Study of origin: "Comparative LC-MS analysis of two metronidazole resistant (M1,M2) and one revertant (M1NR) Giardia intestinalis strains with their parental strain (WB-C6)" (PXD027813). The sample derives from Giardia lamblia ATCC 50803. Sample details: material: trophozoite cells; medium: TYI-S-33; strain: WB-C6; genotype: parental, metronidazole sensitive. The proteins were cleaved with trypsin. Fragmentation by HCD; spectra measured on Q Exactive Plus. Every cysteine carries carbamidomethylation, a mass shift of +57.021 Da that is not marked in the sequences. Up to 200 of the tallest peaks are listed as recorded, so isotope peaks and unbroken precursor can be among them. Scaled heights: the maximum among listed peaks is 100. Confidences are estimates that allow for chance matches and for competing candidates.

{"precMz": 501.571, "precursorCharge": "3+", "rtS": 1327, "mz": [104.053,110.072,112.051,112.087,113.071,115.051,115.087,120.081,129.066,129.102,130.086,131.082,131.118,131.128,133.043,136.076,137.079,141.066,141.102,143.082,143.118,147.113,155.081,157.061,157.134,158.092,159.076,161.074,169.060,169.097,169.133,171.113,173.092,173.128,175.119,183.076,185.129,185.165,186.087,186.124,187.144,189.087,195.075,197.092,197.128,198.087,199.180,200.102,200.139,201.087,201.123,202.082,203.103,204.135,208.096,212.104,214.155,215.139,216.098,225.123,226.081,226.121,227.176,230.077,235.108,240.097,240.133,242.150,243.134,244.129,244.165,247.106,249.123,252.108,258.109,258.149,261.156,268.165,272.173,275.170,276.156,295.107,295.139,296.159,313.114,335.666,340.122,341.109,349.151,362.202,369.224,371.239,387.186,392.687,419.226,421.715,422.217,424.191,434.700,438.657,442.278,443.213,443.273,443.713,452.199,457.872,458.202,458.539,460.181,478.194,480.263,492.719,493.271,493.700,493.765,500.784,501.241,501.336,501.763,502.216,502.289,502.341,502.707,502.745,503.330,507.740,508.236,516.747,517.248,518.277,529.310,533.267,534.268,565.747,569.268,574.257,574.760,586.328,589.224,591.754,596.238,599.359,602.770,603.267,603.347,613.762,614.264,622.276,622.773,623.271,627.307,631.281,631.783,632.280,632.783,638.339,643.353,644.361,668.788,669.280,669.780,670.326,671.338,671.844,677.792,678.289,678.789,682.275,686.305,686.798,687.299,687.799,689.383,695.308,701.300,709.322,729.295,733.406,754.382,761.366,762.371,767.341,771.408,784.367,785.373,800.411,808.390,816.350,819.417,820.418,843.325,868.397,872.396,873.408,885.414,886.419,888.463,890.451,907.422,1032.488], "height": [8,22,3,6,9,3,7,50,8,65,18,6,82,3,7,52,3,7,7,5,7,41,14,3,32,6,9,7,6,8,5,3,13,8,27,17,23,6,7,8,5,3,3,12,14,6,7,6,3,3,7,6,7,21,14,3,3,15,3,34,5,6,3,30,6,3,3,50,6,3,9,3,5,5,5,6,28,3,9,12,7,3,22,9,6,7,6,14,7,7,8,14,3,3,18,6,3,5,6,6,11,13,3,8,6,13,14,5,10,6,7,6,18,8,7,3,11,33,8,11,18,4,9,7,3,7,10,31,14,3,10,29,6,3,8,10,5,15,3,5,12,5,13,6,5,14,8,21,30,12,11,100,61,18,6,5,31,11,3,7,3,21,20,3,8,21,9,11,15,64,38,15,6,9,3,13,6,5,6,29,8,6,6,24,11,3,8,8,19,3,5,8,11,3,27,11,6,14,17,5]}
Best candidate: IQGGDFTNHNGTGGK [secure]
Modifications: none | Elemental formula: C62H95N21O23 | Calculated monoisotopic mass: 1501.6910 Da | Backbone bonds with an ion: 14 of 14 | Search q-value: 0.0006 | Protein: Peptidyl-prolyl cis-trans isomerase (GL50803_0017163, A8BC67) | Location: 65-79 | Neutral mass: 1501.691 Da | Peptide ends: one end was not made by the enzyme
Fragment matches: 147.11 = y1 +K, 204.14 = y2 +G, 261.16 = y3 +G, 131.08 = y3^2, 362.20 = y4 +T, 419.23 = y5 +G, 533.27 = y6 +N, 670.33 = y7 +H, 335.67 = y7^2, 784.37 = y8 +N, 392.69 = y8^2, 885.41 = y9 +T, 443.21 = y9^2, 1032.49 = y10 +F, 516.75 = y10^2, 574.26 = y11^2 +D, 602.77 = y12^2 +G, 631.28 = y13^2 +G, 695.31 = y14^2 +Q, 242.15 = b2 +IQ, 129.10 = y1-H2O, 130.09 = y1-NH3, 186.12 = y2-H2O, 244.13 = y3-NH3, 173.09 = y4-NH3^2, 767.34 = y8-NH3, 868.40 = y9-NH3, 434.70 = y9-NH3^2, 507.74 = y10-H2O^2, 508.24 = y10-NH3^2, 565.75 = y11-NH3^2, 622.28 = y13-H2O^2, 622.77 = y13-NH3^2, 686.31 = y14-H2O^2, 686.80 = y14-NH3^2, 225.12 = b2-NH3, 816.35 = b8-NH3, 214.16 = a2, 115.05 = GG internal, 141.07 = GT-H2O internal, 158.09 = QG-CO internal, 159.08 = GT internal, 186.09 = QG internal, 198.09 = TN-H2O internal, 216.10 = TN internal, 230.08 = GGD internal, 249.12 = FT internal, 252.11 = NH internal, 478.19 = DFTN internal, 110.07 = imm H, 120.08 = imm F, 443.71 = y9^2 iso1, 517.25 = y10^2 iso1, 534.27 = y6 iso1, 574.76 = y11^2 iso1, 603.27 = y12^2 iso1, 623.27 = y13-NH3^2 iso1, 631.78 = y13^2 iso1, 632.28 = y13^2 iso2, 632.78 = y13^2 iso3, 687.30 = y14-NH3^2 iso1, 687.80 = y14-NH3^2 iso2, 785.37 = y8 iso1, 886.42 = y9 iso1